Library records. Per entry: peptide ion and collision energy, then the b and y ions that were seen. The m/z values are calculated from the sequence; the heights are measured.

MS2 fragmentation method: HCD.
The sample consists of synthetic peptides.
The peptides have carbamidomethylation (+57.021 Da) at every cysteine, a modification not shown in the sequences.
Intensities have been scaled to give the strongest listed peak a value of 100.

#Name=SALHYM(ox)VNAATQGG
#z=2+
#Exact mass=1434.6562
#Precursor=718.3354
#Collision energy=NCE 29
m/z (Th), norm. int., annotation
133.061, 5, y2
159.076, 2, b2
261.119, 40, y3
272.160, 1, b3
362.167, 27, y4
409.219, 21, b4
409.697, 2, b7++
433.204, 4, y5
466.718, 43, b8++
502.237, 100, b9++
504.241, 2, y6
537.755, 21, b10++
572.283, 22, b5
588.279, 32, b11++
618.284, 1, y7
652.309, 2, b12++
680.819, 19, b13++
719.318, 27, b6
818.387, 31, b7
932.429, 37, b8
1003.467, 52, b9
1074.504, 70, b10
1175.551, 20, b11
END

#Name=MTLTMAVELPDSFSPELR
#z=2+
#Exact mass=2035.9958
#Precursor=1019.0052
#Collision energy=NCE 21
m/z (Th), norm. int., annotation
447.227, 5, b4
514.298, 10, y4
601.330, 12, y5
649.305, 10, b6
730.375, 10, y13++
748.373, 14, b7
835.431, 4, y7
877.416, 14, b8
990.500, 26, b9
1047.510, 100, y9
1160.595, 32, y10
1289.637, 33, y11
1388.706, 19, y12
1459.743, 14, y13
END

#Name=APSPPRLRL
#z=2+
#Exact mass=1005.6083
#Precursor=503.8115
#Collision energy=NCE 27
m/z (Th), norm. int., annotation
132.102, 33, y1
169.097, 33, b2
256.129, 33, b3
376.250, 83, y6++
419.767, 67, y7++
438.264, 100, b8++
468.293, 83, y8++
END

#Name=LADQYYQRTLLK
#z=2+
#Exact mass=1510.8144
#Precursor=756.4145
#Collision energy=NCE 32
m/z (Th), norm. int., annotation
147.113, 100, y1
185.128, 66, b2
260.197, 83, y2
300.155, 40, b3
373.281, 12, y3
428.214, 29, b4
461.279, 2, y7++
474.329, 12, y4
519.754, 14, b8++
542.811, 9, y8++
570.278, 38, b9++
591.277, 18, b5
606.840, 74, y9++
626.820, 7, b10++
630.430, 35, y5
664.354, 70, y10++
683.362, 2, b11++
699.872, 55, y11++
754.341, 5, b6
758.488, 44, y6
882.399, 3, b7
921.552, 96, y7
1038.500, 11, b8
1084.615, 73, y8
1139.548, 24, b9
1212.674, 21, y9
1252.632, 53, b10
1327.700, 33, y10
1365.716, 37, b11
1398.738, 7, y11
END

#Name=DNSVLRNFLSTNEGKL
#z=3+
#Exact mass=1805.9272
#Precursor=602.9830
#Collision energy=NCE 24
m/z (Th), norm. int., annotation
132.102, 12, y1
230.077, 33, b2
260.197, 6, y2
280.656, 2, y5++
317.109, 12, b3
317.218, 9, y3
331.179, 4, y6++
343.185, 1, b6++
374.695, 10, y7++
400.206, 3, b7++
416.178, 5, b4
431.237, 5, y8++
446.261, 4, y4
473.741, 27, b8++
504.772, 1, y9++
530.283, 16, b9++
560.304, 14, y5
573.799, 5, b10++
639.844, 14, y11++
661.352, 18, y6
685.363, 3, b6
696.386, 58, y12++
745.920, 28, y13++
748.384, 100, y7
774.376, 2, b14++
789.436, 71, y14++
799.406, 8, b7
838.424, 3, b15++
861.468, 17, y8
946.474, 25, b8
1059.558, 6, b9
1146.590, 1, b10
END

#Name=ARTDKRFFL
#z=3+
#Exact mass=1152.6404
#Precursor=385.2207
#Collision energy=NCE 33
m/z (Th), norm. int., annotation
132.102, 38, y1
165.100, 2, b3++
228.146, 10, b2
279.170, 8, y2
329.193, 6, b3
364.712, 77, b6++
438.246, 30, b7++
444.220, 100, b4
463.758, 5, y7++
511.780, 22, b8++
541.809, 1, y8++
572.315, 10, b5
582.340, 12, y4
710.435, 3, y5
END

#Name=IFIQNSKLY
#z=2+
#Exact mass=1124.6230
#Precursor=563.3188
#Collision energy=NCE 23
m/z (Th), norm. int., annotation
182.081, 33, y1
261.160, 95, b2
295.165, 22, y2
374.244, 15, b3
376.701, 3, y6++
416.240, 7, b7++
423.260, 5, y3
433.243, 36, y7++
472.782, 12, b8++
502.302, 7, b4
506.777, 11, y8++
510.292, 8, y4
616.345, 4, b5
624.335, 31, y5
703.377, 4, b6
752.394, 51, y6
831.472, 20, b7
865.478, 100, y7
944.556, 26, b8
1012.546, 25, y8
END

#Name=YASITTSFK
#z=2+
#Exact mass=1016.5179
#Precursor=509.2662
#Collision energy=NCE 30
m/z (Th), norm. int., annotation
147.113, 3, y1
235.108, 32, b2
294.181, 6, y2
322.140, 7, b3
381.213, 8, y3
482.261, 9, y4
583.309, 31, y5
696.393, 13, y6
783.425, 100, y7
854.462, 34, y8
END